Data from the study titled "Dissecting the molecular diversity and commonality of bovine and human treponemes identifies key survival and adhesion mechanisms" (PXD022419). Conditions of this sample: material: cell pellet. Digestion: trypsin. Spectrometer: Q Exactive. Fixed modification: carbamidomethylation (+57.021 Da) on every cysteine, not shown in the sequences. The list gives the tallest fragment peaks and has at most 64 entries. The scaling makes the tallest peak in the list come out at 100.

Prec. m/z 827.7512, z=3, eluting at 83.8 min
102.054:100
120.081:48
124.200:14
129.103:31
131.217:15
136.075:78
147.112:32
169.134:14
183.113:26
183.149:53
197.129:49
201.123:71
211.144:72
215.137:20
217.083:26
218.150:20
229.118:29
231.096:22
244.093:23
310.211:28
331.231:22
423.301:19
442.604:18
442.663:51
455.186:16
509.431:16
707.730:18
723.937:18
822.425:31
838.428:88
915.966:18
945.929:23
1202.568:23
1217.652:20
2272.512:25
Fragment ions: {"147.11": "y1", "218.15": "y2", "331.23": "y3", "822.43": "y7", "211.14": "b2", "310.21": "b3", "423.30": "b4", "838.43": "b8", "129.10": "y1-H2O", "201.12": "y2-NH3", "183.15": "a2", "169.13": "internal-PV-CO", "197.13": "internal-PV", "215.14": "internal-TI", "217.08": "internal-SE", "229.12": "internal-EV", "231.10": "internal-TE", "244.09": "internal-NE", "102.05": "imm E", "120.08": "imm F", "136.08": "imm Y"}
Possible sequences:
#1 LPVIGNDEVTELSEYFNETIAK, probability 90%
Modified residues: none
Explained intensity: 75%
Protein match: Methyl-accepting chemotaxis protein (HMPREF9195_00648, A0AA87THF8)
Protein positions: 336-357
Measured neutral mass: 2480.232 Da